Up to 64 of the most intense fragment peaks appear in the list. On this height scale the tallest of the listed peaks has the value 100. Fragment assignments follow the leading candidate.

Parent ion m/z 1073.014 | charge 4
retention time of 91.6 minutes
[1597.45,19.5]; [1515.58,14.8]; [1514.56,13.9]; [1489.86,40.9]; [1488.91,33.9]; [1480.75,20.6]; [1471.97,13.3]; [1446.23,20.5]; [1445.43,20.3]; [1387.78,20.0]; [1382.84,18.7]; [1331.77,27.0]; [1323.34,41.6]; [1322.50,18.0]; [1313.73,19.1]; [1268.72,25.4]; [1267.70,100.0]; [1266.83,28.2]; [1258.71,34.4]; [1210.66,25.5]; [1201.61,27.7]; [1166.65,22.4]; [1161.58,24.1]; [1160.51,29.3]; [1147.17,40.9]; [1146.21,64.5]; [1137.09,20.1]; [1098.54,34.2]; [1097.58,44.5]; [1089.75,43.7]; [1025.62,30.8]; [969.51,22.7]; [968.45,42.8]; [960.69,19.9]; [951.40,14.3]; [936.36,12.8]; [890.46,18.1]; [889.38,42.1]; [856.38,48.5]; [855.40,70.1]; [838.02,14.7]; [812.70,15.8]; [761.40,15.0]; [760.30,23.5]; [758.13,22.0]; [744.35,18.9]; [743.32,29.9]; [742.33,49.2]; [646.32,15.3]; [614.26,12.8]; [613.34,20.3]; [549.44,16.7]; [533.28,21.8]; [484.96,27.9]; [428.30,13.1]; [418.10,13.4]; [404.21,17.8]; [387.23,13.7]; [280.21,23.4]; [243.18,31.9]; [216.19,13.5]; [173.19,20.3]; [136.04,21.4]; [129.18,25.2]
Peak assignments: 136.04: immonium Y | 280.21: b3+ | 387.23: y3-NH3+ | 404.21: y3+ | 428.30: b8++ | 484.96: b9++ | 533.28: y4+ | 549.44: b10++ | 613.34: b6+ | 646.32: y5+ | 742.33: b7+ | 760.30: y6+ | 761.40: y6+ iso1 | 855.40: b8+ | 856.38: b8+ iso1 | 889.38: y7+ | 890.46: y7+ iso1 | 968.45: b9+ | 969.51: b9+ iso1 | 1089.75: y18++ | 1097.58: b10+ | 1098.54: b10+ iso1 | 1137.09: y19-H2O++ | 1146.21: y19++ | 1160.51: y10+ | 1161.58: y10+ iso1 | 1166.65: b11-H2O+ | 1382.84: y35+++ | 1387.78: y23++ | 1445.43: y24++ | 1488.91: y25++ | 1514.56: b14+ or b26++
Interpretation: AAHYGLELLESQSDLQNQLEEQRNEMTGTIENLEQEK via the M+1 peak
Probability correct: 0.55
Other contenders: AAHYGLELLESQSDLQNQLEEQRN(+0.98)EMTGTIENLEQEK, probability 0.15; AAHYGLELLESQSDLQNQLEEQRNEMTGTIEN(+0.98)LEQEK, probability 0.10; AAHYGLELLESQSDLQNQLEEQ(+0.98)RNEMTGTIENLEQEK, probability 0.05
Observed mass: 4288.027 Da (M+1 peak)

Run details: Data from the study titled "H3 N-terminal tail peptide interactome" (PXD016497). The sample was sourced from Xenopus laevis. The study asks why the histone variant H3.3, and in particular its serine 31, is required for Xenopus gastrulation. Biotinylated H3.3 N-terminal tail peptides (wild type, S31A, phospho-mimic S31D) were used as baits in pull-downs from interphase or mitotic Xenopus egg extracts to identify proteins attracted or repelled by the S31 change. Experimental condition: material: egg extract; extract: biotinylated H3.3 N-terminal tail peptide pull-down, streptavidin beads. The digesting enzyme was trypsin. Fragment spectra were generated by HCD and measured on Orbitrap Fusion. Expect fragment mass errors of up to 0.5 m/z.